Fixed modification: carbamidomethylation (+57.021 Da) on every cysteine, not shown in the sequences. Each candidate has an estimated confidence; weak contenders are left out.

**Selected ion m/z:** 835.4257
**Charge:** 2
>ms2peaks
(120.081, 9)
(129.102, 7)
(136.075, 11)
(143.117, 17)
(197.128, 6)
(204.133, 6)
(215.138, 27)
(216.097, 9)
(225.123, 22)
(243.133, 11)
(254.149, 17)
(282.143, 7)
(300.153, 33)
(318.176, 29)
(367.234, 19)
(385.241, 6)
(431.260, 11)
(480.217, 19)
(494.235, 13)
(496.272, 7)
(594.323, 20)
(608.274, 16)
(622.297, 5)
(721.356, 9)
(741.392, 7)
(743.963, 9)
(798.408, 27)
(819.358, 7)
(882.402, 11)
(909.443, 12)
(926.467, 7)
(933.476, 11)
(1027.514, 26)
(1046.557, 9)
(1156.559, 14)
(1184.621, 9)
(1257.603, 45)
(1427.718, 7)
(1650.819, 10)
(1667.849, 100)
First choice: not identified

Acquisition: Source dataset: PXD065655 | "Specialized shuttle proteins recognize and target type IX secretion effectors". Organism of origin: Flavobacterium johnsoniae. The sample: strain: CJ1827 (streptomycin-resistant derivative of ATCC 17061); material: cell lysate; medium: Casitone Yeast Extract (CYE); extract: anti-GFP co-immunoprecipitation after DSSO cross-linking. The digest was prepared with trypsin. Analysis was carried out on Q Exactive Plus. Where isotope peaks gave a fragment's charge, it was converted to its singly charged m/z.